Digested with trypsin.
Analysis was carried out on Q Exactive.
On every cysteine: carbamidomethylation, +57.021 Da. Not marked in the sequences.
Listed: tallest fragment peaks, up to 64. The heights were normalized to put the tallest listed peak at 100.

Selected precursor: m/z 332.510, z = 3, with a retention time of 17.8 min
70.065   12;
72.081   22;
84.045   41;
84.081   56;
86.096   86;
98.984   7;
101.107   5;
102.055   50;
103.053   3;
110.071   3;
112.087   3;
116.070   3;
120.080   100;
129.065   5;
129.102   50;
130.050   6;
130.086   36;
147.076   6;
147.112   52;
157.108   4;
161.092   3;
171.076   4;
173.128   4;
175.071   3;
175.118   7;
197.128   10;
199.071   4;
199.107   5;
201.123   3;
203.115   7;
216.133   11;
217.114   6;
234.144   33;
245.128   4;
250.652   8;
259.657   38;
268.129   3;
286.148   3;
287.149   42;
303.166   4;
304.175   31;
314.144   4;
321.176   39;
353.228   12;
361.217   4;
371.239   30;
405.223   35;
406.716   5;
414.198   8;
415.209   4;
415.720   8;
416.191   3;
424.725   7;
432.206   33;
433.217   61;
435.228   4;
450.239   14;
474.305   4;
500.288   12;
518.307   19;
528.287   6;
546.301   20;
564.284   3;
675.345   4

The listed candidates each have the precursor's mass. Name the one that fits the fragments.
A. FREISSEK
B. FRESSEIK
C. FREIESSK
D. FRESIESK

C, FREIESSK.

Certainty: 99%
Matched peaks:
* 84.045 = Imm-E-H2O
* 84.081 = Imm-K-NH3
* 86.096 = Imm-L/I
* 101.107 = Imm-K
* 102.055 = Imm-E
* 112.087 = Imm-R-NH3
* 120.080 = Imm-F
* 129.102 = y1-H2O
* 130.086 = y1-NH3
* 147.076 = internal SS-CO
* 147.112 = y1
* 161.092 = y3^2
* 175.071 = internal SS
* 216.133 = y2-H2O
* 217.114 = b3^2
* 234.144 = y2
* 286.148 = internal RE
* 287.149 = b2-NH3
* 303.166 = y3-H2O
* 304.175 = b2
* 321.176 = y3
* 405.223 = a3
* 415.209 = b3-H2O
* 415.720 = y7-H2O^2
* 416.191 = b3-NH3
* 424.725 = y7^2
* 432.206 = y4-H2O
* 433.217 = b3
* 518.307 = a4
* 528.287 = b4-H2O
* 546.301 = b4
* 675.345 = b5